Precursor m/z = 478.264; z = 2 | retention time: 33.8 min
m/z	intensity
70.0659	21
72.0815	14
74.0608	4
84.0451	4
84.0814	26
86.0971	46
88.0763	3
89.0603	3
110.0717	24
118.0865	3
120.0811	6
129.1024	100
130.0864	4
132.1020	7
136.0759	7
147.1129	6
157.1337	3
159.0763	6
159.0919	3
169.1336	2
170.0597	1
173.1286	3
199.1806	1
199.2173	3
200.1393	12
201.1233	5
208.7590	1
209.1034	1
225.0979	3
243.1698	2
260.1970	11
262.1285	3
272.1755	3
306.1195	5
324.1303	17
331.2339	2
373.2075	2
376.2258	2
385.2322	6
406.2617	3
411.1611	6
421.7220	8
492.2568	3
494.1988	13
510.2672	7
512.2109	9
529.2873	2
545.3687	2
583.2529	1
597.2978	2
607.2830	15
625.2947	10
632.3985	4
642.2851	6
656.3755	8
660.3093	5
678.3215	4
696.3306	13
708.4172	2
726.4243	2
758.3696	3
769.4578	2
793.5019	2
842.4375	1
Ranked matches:
  DAHSTLAKI (confidence 99%)
Modified residues: none | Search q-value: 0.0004 | Order not fixed by the main ion series: D1-A2
Peak labels: 74.0608 [immonium T], 84.0814 [immonium K-NH3], 86.0971 [immonium L/I], 110.0717 [immonium H], 132.1020 [y1], 159.0763 [a2], 243.1698 [y2-NH3], 260.1970 [y2], 306.1195 [b3-H2O], 324.1303 [b3], 331.2339 [y3], 373.2075 [int. STLA], 376.2258 [y7-H2O²⁺], 385.2322 [y7²⁺], 411.1611 [b4], 494.1988 [b5-H2O], 512.2109 [b5], 545.3687 [y5], 597.2978 [a6], 607.2830 [b6-H2O], 625.2947 [b6], 632.3985 [y6], 678.3215 [b7-H2O], 696.3306 [b7], 769.4578 [y7]

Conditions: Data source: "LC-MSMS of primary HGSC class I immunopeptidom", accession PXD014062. The sample originates from Homo sapiens. No protease was added before measurement. Analysis was carried out on Q Exactive HF.